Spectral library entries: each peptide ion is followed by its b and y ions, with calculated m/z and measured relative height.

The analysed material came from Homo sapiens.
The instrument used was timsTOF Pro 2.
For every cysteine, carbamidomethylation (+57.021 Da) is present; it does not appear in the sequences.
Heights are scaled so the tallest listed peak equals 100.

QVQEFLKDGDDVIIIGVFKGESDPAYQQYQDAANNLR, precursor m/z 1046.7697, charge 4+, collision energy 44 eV
800.914 (I=100) <b14^2>, 1207.572 (I=90) <y21^2>, 451.228 (I=75) <y8^2>, 402.246 (I=65) <y3>, 773.390 (I=62) <y7>
1432.721 (I=61) <b26^2>, 744.372 (I=58) <b13^2>, 687.830 (I=58) <b12^2>, 1209.631 (I=57) <b22^2>, 516.289 (I=56) <y4>
1487.738 (I=54) <b13>, 1351.190 (I=53) <b25^2>, 596.789 (I=50) <y10^2>, 1496.751 (I=50) <b27^2>, 532.760 (I=47) <y9^2>
587.326 (I=45) <y5>, 660.818 (I=45) <y11^2>, 1064.512 (I=43) <y9>, 901.449 (I=42) <y8>, 485.235 (I=37) <b4>
1192.571 (I=35) <y10>, 1236.083 (I=35) <y22^2>, 1267.145 (I=34) <b23^2>, 1642.312 (I=26) <b29^2>, 745.388 (I=22) <b6>
1600.822 (I=21) <b14>, 826.395 (I=18) <y14^2>, 1320.629 (I=16) <y11>, 742.350 (I=9) <y12^2>

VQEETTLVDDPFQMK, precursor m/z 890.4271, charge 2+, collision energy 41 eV
650.333 (I=100) <y5>, 979.455 (I=95) <y8>, 900.467 (I=67) <b8>, 357.177 (I=47) <b3>, 1015.494 (I=41) <b9>
1294.635 (I=41) <y11>, 801.399 (I=40) <b7>, 765.360 (I=37) <y6>, 406.212 (I=36) <y3>, 1423.677 (I=30) <y12>
486.219 (I=25) <b4>, 688.315 (I=22) <b6>, 880.387 (I=21) <y7>, 1193.587 (I=21) <y10>, 1130.521 (I=16) <b10>
1092.539 (I=15) <y9>

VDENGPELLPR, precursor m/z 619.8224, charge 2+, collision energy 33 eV
612.262 (I=100) <b6>, 724.435 (I=98) <y6>, 385.256 (I=90) <y3>, 272.172 (I=77) <y2>, 458.188 (I=71) <b4>
498.340 (I=69) <y4>, 1024.542 (I=66) <y9>, 967.473 (I=63) <b9>, 741.305 (I=63) <b7>, 1139.569 (I=63) <y10>
895.500 (I=54) <y8>, 854.389 (I=45) <b8>, 781.457 (I=41) <y7>, 627.382 (I=40) <y5>

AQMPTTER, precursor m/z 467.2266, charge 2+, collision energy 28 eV
603.310 (I=100) <y5>, 506.257 (I=77) <y4>, 405.209 (I=68) <y3>, 734.350 (I=43) <y6>, 200.103 (I=36) <b2>
428.196 (I=33) <b4>

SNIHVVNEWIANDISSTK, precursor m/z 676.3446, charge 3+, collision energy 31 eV
764.405 (I=100) <b7>, 835.416 (I=92) <y8>, 650.336 (I=89) <y6>, 596.809 (I=87) <b10^2>, 746.863 (I=82) <b13^2>
551.294 (I=72) <b5>, 948.500 (I=70) <y9>, 893.448 (I=54) <b8>, 650.362 (I=47) <b6>, 764.378 (I=44) <y7>
1079.527 (I=26) <b9>, 335.193 (I=15) <y3>, 474.753 (I=9) <y9^2>

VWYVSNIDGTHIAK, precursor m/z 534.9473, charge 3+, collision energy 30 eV
741.389 (I=100) <y7>, 286.155 (I=79) <b2>, 1055.548 (I=67) <y10>, 968.516 (I=56) <y9>, 449.218 (I=55) <b3>
1154.616 (I=55) <y11>, 626.362 (I=54) <y6>, 659.344 (I=52) <y12^2>, 854.473 (I=51) <y8>, 371.198 (I=45) <y7^2>
528.278 (I=40) <y10^2>, 577.812 (I=37) <y11^2>, 468.293 (I=36) <y4>, 427.740 (I=32) <y8^2>, 484.762 (I=30) <y9^2>
331.234 (I=28) <y3>, 752.383 (I=28) <y13^2>, 218.150 (I=26) <y2>, 569.341 (I=21) <y5>, 1317.680 (I=19) <y12>
862.446 (I=17) <b7>, 749.362 (I=16) <b6>, 548.287 (I=8) <b4>

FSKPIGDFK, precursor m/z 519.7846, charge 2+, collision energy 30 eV
676.366 (I=100) <y6>, 466.230 (I=67) <y4>, 460.255 (I=44) <b4>, 891.493 (I=39) <y8>, 579.314 (I=37) <y5>
745.388 (I=36) <b7>, 892.456 (I=32) <b8>, 573.340 (I=32) <b5>, 804.461 (I=32) <y7>, 363.203 (I=29) <b3>
294.181 (I=25) <y2>

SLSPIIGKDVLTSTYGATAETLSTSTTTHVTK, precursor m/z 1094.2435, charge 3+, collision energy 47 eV
1153.610 (I=100) <b23^2>, 498.292 (I=84) <b5>, 588.317 (I=76) <y11^2>, 1053.552 (I=74) <b21^2>, 611.376 (I=68) <b6>
788.435 (I=64) <b15^2>, 1062.543 (I=58) <y10>, 975.511 (I=54) <y9>, 1247.650 (I=49) <b25^2>, 1079.529 (I=42) <y21^2>
686.383 (I=37) <y6>, 1476.754 (I=19) <y14>, 1224.720 (I=12) <b12>, 1175.627 (I=12) <y11>

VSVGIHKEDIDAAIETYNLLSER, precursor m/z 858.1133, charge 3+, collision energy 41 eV
921.468 (I=100) <b17^2>, 668.349 (I=97) <b13^2>, 632.830 (I=87) <b12^2>, 839.936 (I=83) <b16^2>, 690.362 (I=83) <y12^2>
539.798 (I=77) <b10^2>, 597.312 (I=71) <b11^2>, 731.405 (I=71) <y6>, 504.278 (I=66) <y4>, 789.412 (I=66) <b15^2>
391.194 (I=55) <y3>, 1035.031 (I=54) <b19^2>, 1308.679 (I=53) <y11>, 978.489 (I=51) <b18^2>, 617.362 (I=50) <y5>
1144.082 (I=48) <y20^2>, 1059.029 (I=42) <y18^2>, 654.843 (I=41) <y11^2>, 724.891 (I=41) <b14^2>, 483.256 (I=40) <b9^2>
593.341 (I=35) <b6>, 894.468 (I=34) <y7>, 965.505 (I=32) <b9>, 619.325 (I=30) <y10^2>, 1237.642 (I=30) <y10>
456.282 (I=28) <b5>, 1264.653 (I=28) <b12>, 721.436 (I=24) <b7>, 1335.690 (I=24) <b13>, 1124.558 (I=23) <y9>
995.516 (I=23) <y8>, 1494.743 (I=19) <y13>, 1193.616 (I=15) <b11>